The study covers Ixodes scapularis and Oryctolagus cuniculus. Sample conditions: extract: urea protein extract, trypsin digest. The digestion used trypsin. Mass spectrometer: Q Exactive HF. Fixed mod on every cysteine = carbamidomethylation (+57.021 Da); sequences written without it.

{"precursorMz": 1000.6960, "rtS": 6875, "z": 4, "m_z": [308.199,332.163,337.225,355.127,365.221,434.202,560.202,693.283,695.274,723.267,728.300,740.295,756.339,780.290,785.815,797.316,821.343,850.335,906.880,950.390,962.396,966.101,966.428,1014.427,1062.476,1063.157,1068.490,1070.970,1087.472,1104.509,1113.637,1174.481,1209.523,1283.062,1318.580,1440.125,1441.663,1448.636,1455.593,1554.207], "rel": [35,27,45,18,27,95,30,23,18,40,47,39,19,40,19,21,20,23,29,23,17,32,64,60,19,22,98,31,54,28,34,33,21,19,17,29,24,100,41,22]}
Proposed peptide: GFEENYGPPIPYAFNYLSQLEDGSHSHEQSGDSN(+0.98)GR [80%]
Neutral mass: 3998.755 Da
What each peak is:
- 308.20: int. PPI
- 332.16: int. PYA
- 365.22: int. GPPI
- 434.20: y4
- 560.20: b5-NH3
- 693.28: y7
- 723.27: b6-NH3
- 728.30: y14^2
- 740.30: b6
- 756.34: int. PYAFNY
- 780.29: b7-NH3
- 785.82: y15^2
- 797.32: b7
- 821.34: y8
- 850.34: y16^2
- 906.88: y17^2
- 950.39: y9
- 962.40: y18-NH3^2
- 966.10: y26^3
- 966.43: y26^3+i
- 1014.43: y19^2
- 1068.49: y29^3
- 1070.97: y20^2
- 1104.51: b10
- 1174.48: y11
- 1209.52: y22^2
- 1283.06: y23^2
- 1318.58: y24^2
- 1440.13: y26-NH3^2
- 1448.64: y26^2
- 1455.59: y14